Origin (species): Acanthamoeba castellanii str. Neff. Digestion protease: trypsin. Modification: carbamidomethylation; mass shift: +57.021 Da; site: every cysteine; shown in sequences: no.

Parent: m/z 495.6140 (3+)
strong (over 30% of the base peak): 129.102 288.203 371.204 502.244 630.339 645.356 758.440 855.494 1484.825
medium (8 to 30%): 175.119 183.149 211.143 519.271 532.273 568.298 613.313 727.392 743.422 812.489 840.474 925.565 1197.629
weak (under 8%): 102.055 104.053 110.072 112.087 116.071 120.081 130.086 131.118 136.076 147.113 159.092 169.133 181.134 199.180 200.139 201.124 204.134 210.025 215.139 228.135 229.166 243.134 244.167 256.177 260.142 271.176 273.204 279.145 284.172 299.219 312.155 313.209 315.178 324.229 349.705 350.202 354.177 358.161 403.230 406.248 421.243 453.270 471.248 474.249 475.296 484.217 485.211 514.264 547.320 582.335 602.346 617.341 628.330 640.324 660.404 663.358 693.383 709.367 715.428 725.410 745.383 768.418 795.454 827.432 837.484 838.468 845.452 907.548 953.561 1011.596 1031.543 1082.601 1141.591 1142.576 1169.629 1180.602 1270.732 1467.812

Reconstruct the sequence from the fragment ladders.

The 3+ precursor ion, m/z 495.6140, has neutral mass 1483.820 Da.

y ladder (C-terminus first), start = water + proton (19.018):
y1 175.119: +156.101 = R
y2 288.203: +113.084 = L/I
y3 403.230: +115.027 = D
y4 532.273: +129.043 = E
y5 645.356: +113.083 = L/I
y6 758.440: +113.084 = L/I
y7 855.494: +97.054 = P
Delta (MH+ - last y): 629.33 = residues left unassigned

Start at 1.007 (a proton) and follow the b series from the N-terminus:
b2 256.177: +255.170 = possibly R + V (order not shown)
b3 371.204: +115.027 = D
b4 502.244: +131.040 = M
b5 630.339: +128.095 = K
b6 727.392: +97.053 = P
b7 840.474: +113.082 = L/I
b8 953.561: +113.087 = L/I
b9 1082.601: +129.040 = E
b10 1197.629: +115.028 = D
Between the last b ion and the whole peptide (MH+ - H2O): 269.19 = possibly L/I + R (order not shown)

The steps fix [255.170]DMKPLLEDLR, where a mass stands for residues that they leave open. Any L could be I.

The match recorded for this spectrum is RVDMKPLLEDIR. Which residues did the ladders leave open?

RV accounts for the 255.170 gap (calc. 255.170).
The peptide's calculated mass is 1483.818 Da.

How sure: confident, 99%
Assigned peaks: 288.203 (y2); 855.494 (y7); 630.339 (b5); 371.204 (b3); 645.356 (y5); 758.440 (y6); 1484.825 (precursor); 502.244 (b4); 1197.629 (b10); 183.149 (internal PL-CO); 727.392 (b6); 532.273 (y4); 925.565 (a8); 211.143 (internal PL); 840.474 (b7); 175.119 (y1); 613.313 (b5-NH3); 568.298 (internal PLLED); 403.230 (y3); 953.561 (b8); 354.177 (b3-NH3); 271.176 (y2-NH3); 120.081 (b2-NH3++); 324.229 (internal PLL); 1180.602 (b10-NH3); 474.249 (a4); 358.161 (internal LED); 112.087 (immonium R-NH3); 104.053 (immonium M); 1082.601 (b9); 1169.629 (a10); 260.142 (internal MK); 256.177 (b2); 243.134 (internal LE); 838.468 (y7-NH3); 453.270 (internal PLLE); 471.248 (internal LLED); 602.346 (a5); 628.330 (y5-NH3); 102.055 (immonium E); 215.139 (internal LE-CO); 514.264 (y4-H2O); 837.484 (y7-H2O)